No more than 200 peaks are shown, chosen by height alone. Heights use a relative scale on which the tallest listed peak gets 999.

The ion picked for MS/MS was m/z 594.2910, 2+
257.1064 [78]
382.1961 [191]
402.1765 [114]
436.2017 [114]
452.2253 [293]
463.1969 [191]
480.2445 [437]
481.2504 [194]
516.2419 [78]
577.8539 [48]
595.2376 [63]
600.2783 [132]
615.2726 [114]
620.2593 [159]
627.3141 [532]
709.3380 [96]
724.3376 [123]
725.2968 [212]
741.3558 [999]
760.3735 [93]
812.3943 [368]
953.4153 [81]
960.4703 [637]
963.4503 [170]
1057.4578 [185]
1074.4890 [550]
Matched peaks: 480.2445 y4, 481.2504 y4 13C, 627.3141 y5, 741.3558 y6, 812.3943 y7, 1057.4578 y9-NH3, 1074.4890 y9
Peptide candidates: {"LDFANFFDAK": 0.99}
Modified residues: none
Formula: C57H78N12O16
Matched intensity: 52%
Cleavages seen: 5 of 9
Specificity: one end was not made by the enzyme
Order not shown by the fragments: D2-F3, F7-K10

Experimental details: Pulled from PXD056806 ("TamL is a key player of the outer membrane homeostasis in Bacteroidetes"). Origin (species): Flavobacterium johnsoniae. Recorded for this sample: medium: CYE medium. Digestion enzyme: trypsin. Measured on timsTOF Pro.